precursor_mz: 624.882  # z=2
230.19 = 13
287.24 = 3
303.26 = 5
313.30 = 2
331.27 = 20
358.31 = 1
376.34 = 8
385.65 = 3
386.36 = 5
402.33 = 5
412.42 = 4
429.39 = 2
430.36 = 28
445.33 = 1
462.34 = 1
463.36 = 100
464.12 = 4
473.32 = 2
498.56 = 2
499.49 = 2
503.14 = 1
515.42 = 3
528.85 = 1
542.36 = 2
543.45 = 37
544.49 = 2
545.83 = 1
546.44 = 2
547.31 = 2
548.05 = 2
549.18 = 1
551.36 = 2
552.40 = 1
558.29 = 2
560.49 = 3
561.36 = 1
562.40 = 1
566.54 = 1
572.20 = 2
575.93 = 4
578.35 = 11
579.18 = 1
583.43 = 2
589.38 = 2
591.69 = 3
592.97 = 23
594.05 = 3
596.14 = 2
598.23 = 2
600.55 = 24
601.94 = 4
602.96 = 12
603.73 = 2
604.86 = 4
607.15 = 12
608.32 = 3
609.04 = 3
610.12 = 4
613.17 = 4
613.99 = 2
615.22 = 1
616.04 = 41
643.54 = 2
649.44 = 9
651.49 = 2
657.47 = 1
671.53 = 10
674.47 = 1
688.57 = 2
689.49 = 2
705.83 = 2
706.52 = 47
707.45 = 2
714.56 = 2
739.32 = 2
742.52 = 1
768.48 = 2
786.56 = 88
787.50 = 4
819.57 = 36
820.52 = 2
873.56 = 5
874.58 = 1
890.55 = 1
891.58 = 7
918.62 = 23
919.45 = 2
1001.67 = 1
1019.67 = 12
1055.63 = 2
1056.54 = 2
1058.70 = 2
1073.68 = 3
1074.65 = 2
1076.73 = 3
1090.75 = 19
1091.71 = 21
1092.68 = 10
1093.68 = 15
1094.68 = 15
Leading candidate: [TMT6plex]-TVLGADSK[TMT6plex], probability 0.99
PTMs: a TMT 6/10/11-plex tag on the N-terminus and a TMT 6/10/11-plex tag on K8
Chemical formula: C49[13C]8H99N11[15N]2O17
Monoisotopic mass: 1247.7491 Da
Share of listed intensity explained: 64%
Backbone bonds with an ion: 7 of 7
From protein: Holliday junction recognition protein (HJURP, Q8NCD3)
Organism: Homo sapiens
Precursor neutral mass: 1247.749 Da
Peak identities: 463.36: y2+; 786.56: b6+; 706.52: y5+; 616.04: p-H2O++; 543.45: b3+; 819.57: y6+; 430.36: b2+; 600.55: b4+; 918.62: y7+; 331.27: b1+; 578.35: y3+; 671.53: b5+; 649.44: y4+; 376.34: y1+; 303.26: a1+; 402.33: a2+; 873.56: b7+; 412.42: b2-H2O+; 787.50: b6+ M+1; 515.42: a3+; 560.49: y3-H2O+; 689.49: y5-NH3+; 707.45: y5+ M+1; 544.49: b3+ M+1; 820.52: y6+ M+1; 919.45: y7+ M+1; 579.18: y3+ M+1; 874.58: b7+ M+1

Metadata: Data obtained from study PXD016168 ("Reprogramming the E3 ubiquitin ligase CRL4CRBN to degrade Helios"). Species: Homo sapiens. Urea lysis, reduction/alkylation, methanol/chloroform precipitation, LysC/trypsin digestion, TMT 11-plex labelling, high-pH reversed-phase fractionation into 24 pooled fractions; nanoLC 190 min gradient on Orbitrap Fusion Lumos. Conditions of this sample: run type: fraction series; strain: Jurkat; material: cells; health: T-cell acute lymphoblastic leukemia cell line; time: 4 hours; tmt channels: vehicle (DMSO) x3, ALV1 1 µM, ALV2 1 µM; fraction: 13. enzyme=trypsin. Which instrument and fragmentation? Orbitrap Fusion Lumos and CID. Fragment masses are of low resolution, good to about 0.5 m/z.